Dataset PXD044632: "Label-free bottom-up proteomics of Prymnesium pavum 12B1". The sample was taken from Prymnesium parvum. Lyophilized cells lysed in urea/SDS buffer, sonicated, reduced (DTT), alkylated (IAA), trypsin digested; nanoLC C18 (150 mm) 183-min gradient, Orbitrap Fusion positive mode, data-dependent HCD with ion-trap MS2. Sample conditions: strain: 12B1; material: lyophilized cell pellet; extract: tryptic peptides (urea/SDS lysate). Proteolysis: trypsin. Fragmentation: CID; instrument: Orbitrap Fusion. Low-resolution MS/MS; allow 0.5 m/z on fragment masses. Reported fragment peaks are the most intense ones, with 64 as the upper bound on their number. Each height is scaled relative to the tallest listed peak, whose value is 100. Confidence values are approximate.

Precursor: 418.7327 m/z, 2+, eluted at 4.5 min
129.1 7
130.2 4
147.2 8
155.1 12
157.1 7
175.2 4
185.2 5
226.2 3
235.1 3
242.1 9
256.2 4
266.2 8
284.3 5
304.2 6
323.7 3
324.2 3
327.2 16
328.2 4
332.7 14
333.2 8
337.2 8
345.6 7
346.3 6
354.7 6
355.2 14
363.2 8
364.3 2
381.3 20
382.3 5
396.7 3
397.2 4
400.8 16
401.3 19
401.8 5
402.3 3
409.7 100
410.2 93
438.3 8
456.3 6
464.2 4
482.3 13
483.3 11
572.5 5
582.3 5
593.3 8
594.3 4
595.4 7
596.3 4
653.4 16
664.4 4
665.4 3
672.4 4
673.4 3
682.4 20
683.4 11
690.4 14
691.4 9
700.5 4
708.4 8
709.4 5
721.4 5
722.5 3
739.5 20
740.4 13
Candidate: PGSITPHK
Conf.: 0.99
Other possibilities: n/a
Mods: none; Error: -5.2 ppm; Bond coverage: 7 of 7; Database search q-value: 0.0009; Protein: Elongation factor Tu (tufA, B7FC96); Species: Prymnesium parvum; Order taken from the database: none
Explained peaks:
129.1 7 y(1)-18
130.2 4 none
147.2 8 y(1)
155.1 12 b(2)
157.1 7 none
175.2 4 none
185.2 5 none
226.2 3 none
235.1 3 none
242.1 9 b(3)
256.2 4 none
266.2 8 y(2)-18
284.3 5 y(2)
304.2 6 none
323.7 3 none
324.2 3 none
327.2 16 a(4)
328.2 4 none
332.7 14 y(6)-18^2
333.2 8 none
337.2 8 b(4)-18
345.6 7 none
346.3 6 none
354.7 6 none
355.2 14 b(4)
363.2 8 y(3)-18
364.3 2 none
381.3 20 y(3)
382.3 5 y(3)+i
396.7 3 none
397.2 4 none
400.8 16 none
401.3 19 none
401.8 5 none
402.3 3 none
409.7 100 precursor-18^2
410.2 93 none
438.3 8 b(5)-18
456.3 6 b(5)
464.2 4 none
482.3 13 y(4)
483.3 11 none
572.5 5 none
582.3 5 none
593.3 8 none
594.3 4 none
595.4 7 y(5)
596.3 4 y(5)+i
653.4 16 none
664.4 4 y(6)-18
665.4 3 none
672.4 4 b(7)-18
673.4 3 none
682.4 20 y(6)
683.4 11 y(6)+i
690.4 14 b(7)
691.4 9 none
700.5 4 none
708.4 8 none
709.4 5 none
721.4 5 y(7)-18
722.5 3 none
739.5 20 y(7)
740.4 13 none